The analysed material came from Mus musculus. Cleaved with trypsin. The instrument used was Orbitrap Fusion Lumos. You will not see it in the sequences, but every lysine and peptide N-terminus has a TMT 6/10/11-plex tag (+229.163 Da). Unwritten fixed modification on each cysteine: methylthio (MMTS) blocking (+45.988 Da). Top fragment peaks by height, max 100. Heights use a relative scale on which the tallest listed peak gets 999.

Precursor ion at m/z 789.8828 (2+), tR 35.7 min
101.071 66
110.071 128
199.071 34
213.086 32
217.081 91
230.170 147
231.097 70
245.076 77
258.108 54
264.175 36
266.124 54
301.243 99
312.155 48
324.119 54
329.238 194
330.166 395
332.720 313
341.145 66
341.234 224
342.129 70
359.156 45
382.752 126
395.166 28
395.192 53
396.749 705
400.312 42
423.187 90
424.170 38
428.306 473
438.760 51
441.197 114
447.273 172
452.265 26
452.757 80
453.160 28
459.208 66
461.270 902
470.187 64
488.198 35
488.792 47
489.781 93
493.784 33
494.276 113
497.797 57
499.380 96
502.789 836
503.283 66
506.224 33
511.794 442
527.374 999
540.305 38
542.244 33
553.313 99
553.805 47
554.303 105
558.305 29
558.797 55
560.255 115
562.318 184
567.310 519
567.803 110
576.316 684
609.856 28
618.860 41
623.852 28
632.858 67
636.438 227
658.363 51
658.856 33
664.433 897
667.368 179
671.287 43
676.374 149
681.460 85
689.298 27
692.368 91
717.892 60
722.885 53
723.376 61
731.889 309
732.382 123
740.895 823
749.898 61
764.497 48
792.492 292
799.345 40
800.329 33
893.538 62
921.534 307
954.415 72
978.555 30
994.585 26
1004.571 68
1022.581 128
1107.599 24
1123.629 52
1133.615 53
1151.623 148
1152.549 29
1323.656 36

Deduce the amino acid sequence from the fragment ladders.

The neutral mass is 1577.751 Da for the 2+ precursor at m/z 789.8828.

b-ion ladder, read starting at the N-terminus, from a single proton (1.007):
b1 329.238: +328.231 = V with the terminal +229.16
b2 428.306: +99.068 = V
b3 527.374: +99.068 = V
b4 664.433: +137.059 = H
b5 792.492: +128.059 = Q
b6 921.534: +129.042 = E
b7 1022.581: +101.047 = T
b8 1151.623: +129.042 = E
Spacing between the final b ion and MH+ minus water: 409.12 = residues not identified by this step

These singly charged ions give only part of the sequence: VVVHQETE<gap 409.12>.

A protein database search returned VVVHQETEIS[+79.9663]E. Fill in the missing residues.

409.12: IS[+79.9663]E, 409.125 by calculation
Calculated mass 1577.754 Da; observed 1577.751 Da.

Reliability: high
Identified fragments:
- 329.238: b1 +V
- 428.306: b2 +V
- 527.374: b3 +V
- 664.433: b4 +H
- 792.492: b5 +Q
- 396.749: b5++
- 921.534: b6 +E
- 461.270: b6++
- 1022.581: b7 +T
- 511.794: b7++
- 1151.623: b8 +E
- 576.316: b8++
- 632.858: b9++ +I
- 217.081: y2-H3PO4
- 330.166: y3-H3PO4
- 459.208: y4-H3PO4
- 560.255: y5-H3PO4
- 689.298: y6-H3PO4
- 954.415: y8-H3PO4
- 1152.549: y10-H3PO4
- 452.265: b6-H2O++
- 452.757: b6-NH3++
- 1004.571: b7-H2O
- 502.789: b7-H2O++
- 503.283: b7-NH3++
- 1133.615: b8-H2O
- 567.310: b8-H2O++
- 567.803: b8-NH3++
- 623.852: b9-H2O++
- 667.368: b10-H3PO4++
- 301.243: a1
- 400.312: a2
- 499.380: a3
- 636.438: a4
- 764.497: a5
- 893.538: a6
- 994.585: a7
- 1123.629: a8
- 740.895: p-H3PO4++
- 213.086: internal ET-H2O
- 231.097: internal ET
- 258.108: internal QE
- 266.124: internal HQ
- 341.145: internal QET-H2O
- 359.156: internal QET
- 395.166: internal HQE
- 488.198: internal QETE
- 101.071: Q immonium
- 110.071: H immonium
- 230.170: cleaved tag